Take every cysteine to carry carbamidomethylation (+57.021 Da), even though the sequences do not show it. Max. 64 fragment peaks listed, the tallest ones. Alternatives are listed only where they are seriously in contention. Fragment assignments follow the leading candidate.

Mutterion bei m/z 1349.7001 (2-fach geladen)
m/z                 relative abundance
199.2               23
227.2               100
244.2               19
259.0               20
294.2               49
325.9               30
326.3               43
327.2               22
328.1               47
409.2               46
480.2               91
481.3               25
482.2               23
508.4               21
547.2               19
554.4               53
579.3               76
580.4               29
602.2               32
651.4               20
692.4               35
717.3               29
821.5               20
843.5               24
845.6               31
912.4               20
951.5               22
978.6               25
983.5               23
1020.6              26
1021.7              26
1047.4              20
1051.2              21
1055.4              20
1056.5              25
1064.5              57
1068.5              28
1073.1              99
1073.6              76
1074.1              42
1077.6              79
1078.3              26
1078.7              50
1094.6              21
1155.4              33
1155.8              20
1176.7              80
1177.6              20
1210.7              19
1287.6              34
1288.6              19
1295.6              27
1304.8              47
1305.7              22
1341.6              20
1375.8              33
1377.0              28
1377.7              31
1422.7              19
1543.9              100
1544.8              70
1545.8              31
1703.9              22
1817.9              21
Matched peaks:
199.2,a2
227.2,b2
294.2,y2
326.3,b3
409.2,y3
480.2,y4
481.3,y4 M+1
554.4,b5
579.3,y5
580.4,y5 M+1
651.4,b6
692.4,y6
843.5,y16-H2O²⁺
978.6,b9-NH3
1020.6,y9
1073.1,y20²⁺
1077.6,y10
1155.8,b10
1176.7,y11
1177.6,y11 M+1
1304.8,y12
1375.8,y13
1377.0,y13 M+1
1377.7,b13-NH3
1543.9,y15
1544.8,y15 M+1
1703.9,y16
1817.9,y17
Rank 1: IIVLDPTENCPAAQVGAEQIVADFK
How sure: 99%
Competing matches: none
Modifications: only the fixed ones
Formula: C119H192N30O39S
Calculated monoisotopic mass: 2697.3684 Da
Mass error: +6.4 ppm
Source protein: N5-carboxyaminoimidazole ribonucleotide synthase (purK, A9A5N1)
Protein's organism: Nitrosopumilus maritimus

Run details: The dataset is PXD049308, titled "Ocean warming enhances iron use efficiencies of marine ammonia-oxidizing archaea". Source organism: Nitrosopumilus maritimus SCM1. The sample: strain: SCM1; material: whole cells; medium: trace metal clean medium with 1 mM ammonia. The peptides result from digestion with trypsin. Acquired on Orbitrap Fusion. Fragment tolerance: 0.5 m/z.